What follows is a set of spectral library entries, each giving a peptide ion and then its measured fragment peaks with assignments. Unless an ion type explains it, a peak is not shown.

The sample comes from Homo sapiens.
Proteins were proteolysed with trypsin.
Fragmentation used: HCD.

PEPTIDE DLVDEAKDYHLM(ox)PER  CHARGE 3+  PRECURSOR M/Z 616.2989
	110.073	6 = immonium H
	136.077	5 = immonium Y
	175.121	15 = y1
	200.141	3 = int AK
	201.125	100 = a2
	215.105	6 = int VD
	217.083	7 = int DE-CO
	229.120	54 = b2
	245.077	5 = int DE
	301.133	7 = int YH
	399.702	4 = y6++
	401.217	24 = y3
	449.236	4 = y7-CH4SO++
	481.235	22 = y7++
	484.256	15 = y4-CH4SO
	540.261	6 = y13+++
	548.255	7 = y4
	570.802	7 = y9-CH4SO++
	597.341	18 = y5-CH4SO
	602.799	5 = y9++
	638.315	18 = y10++
	661.341	28 = y5
	702.835	7 = y11++
	728.353	25 = y12-CH4SO++
	728.857	25 = y12-CH4SO++ M+1
	760.348	31 = y12++
	777.886	7 = y13-CH4SO++
	809.890	32 = y13++
	886.422	8 = b8
	961.463	12 = y7
	1076.490	8 = y8
Match confidence: 0.99

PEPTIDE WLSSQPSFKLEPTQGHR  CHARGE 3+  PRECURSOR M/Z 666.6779
	101.071	8 = immonium Q
	102.056	3 = immonium E
	110.072	8 = immonium H
	120.081	3 = immonium F
	159.092	22 = immonium W
	173.128	2 = int LS-CO
	175.119	16 = y1
	201.123	3 = int LS
	216.098	3 = int SQ
	272.176	52 = a2
	300.171	14 = b2
	348.182	4 = y6++
	369.197	2 = y3
	371.228	2 = int KLE
	387.203	3 = b3
	460.253	7 = int PSFK
	533.296	2 = y9++
	573.337	2 = int PSFKL
	643.820	3 = b11-NH3++
	652.335	4 = b11++
	695.359	31 = y6
	698.871	43 = y12++
	702.382	4 = int PSFKLE
	754.381	11 = y13-NH3++
	806.417	12 = y14++
	824.403	12 = y7
	841.415	3 = y15-NH3++
	849.932	100 = y15++
	906.476	23 = y16++
	937.487	11 = y8
	1396.727	8 = y12
Match confidence: 0.99